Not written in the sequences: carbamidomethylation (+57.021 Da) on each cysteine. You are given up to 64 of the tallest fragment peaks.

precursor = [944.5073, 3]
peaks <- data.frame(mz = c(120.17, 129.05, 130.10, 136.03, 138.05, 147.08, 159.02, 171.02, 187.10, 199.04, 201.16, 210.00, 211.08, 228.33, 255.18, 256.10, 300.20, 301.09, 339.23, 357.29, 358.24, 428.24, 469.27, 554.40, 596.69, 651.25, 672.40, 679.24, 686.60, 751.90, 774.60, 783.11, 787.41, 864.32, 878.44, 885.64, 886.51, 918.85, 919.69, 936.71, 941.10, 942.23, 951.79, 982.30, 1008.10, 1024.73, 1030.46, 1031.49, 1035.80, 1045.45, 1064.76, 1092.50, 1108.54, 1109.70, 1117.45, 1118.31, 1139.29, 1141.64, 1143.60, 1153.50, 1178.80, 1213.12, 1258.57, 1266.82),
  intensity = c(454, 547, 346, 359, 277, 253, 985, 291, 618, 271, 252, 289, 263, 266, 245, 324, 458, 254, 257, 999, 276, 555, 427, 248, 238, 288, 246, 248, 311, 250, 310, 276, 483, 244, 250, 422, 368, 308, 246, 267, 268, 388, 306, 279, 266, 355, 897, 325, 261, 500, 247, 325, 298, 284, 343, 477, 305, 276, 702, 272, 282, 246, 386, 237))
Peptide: SVLGQLGITKVFSN(+0.98)GADLSGVTEEAPLK - moderate or SVLGQ(+0.98)LGITKVFSNGADLSGVTEEAPLK - very low
The doubt is over which residue is modified.
Measured neutral mass: 2830.500 Da
Peak identities under the best match:
ion	m/z
imm F	120.17
y1-H2O	129.05
y1	147.08
a2	159.02
b2	187.10
b3	300.20
b4-H2O or y3-H2O	339.23
y3 or b4	357.29
y4	428.24
y23 3+	783.11
y7	787.41
y8	886.51
y19 2+	982.30
y10	1030.46
y10 13C	1031.49
b22-H2O 2+	1064.76
y22-H2O 2+	1108.54
y22 2+	1117.45
y11	1143.60
y12	1258.57
y25 2+	1266.82

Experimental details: The origin of the sample is Homo sapiens. Sample conditions: material: cerebrospinal fluid. Protein digestion was performed with trypsin. Recorded with HCD fragmentation (instrument: Orbitrap Fusion Lumos). Low-resolution MS/MS; allow 0.5 m/z on fragment masses.